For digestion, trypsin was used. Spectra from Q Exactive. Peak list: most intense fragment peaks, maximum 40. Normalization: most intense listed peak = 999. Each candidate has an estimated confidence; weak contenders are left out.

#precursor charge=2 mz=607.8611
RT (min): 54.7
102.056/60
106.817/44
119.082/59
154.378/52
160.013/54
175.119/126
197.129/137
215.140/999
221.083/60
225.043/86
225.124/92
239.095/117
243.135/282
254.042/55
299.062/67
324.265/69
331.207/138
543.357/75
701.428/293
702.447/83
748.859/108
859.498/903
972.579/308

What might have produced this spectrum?
ELLGTGTVLGVR, probability 0.99

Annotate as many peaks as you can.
[(102.056, "a1"), (175.119, "y1"), (215.140, "a2"), (225.124, "b2-H2O"), (243.135, "b2"), (331.207, "y3"), (543.357, "y5"), (701.428, "y7"), (859.498, "y9"), (972.579, "y10")]

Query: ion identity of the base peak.
At m/z 215.140 the ion is a2, which denotes the first 2 residues (EL), charge 1+, minus CO.